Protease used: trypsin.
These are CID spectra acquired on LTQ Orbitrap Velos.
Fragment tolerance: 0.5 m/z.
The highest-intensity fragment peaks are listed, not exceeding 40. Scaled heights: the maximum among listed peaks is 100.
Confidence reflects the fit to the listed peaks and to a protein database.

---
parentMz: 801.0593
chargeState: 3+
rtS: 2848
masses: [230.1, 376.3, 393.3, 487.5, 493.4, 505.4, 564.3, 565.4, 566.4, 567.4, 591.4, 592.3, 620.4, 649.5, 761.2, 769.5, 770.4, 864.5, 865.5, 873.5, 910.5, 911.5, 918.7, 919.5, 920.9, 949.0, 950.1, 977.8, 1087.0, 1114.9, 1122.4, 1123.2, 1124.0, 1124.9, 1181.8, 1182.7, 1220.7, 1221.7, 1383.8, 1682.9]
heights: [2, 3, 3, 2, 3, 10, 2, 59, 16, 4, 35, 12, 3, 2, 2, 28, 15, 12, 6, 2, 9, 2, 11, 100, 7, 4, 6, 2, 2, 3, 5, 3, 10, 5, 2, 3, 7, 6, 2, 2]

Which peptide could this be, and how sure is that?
{"[+229.1629]-YGDPSDLQDYQGGRDEK[+229.1629]": "99%"}

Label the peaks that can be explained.
565.4: b3
591.4: y8++
769.5: y11++
566.4: b3 13C
864.5: b6
918.7: y14++
505.4: y2
1220.7: b9
865.5: b6 13C
1221.7: b9 13C
949.0: b15++
376.3: y1
393.3: b1
620.4: y3
873.5: y6-NH3
1181.8: y8
1383.8: b10

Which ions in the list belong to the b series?
b1, b3, b6, b9, b10 and b15.

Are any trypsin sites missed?
1 in total, after R14.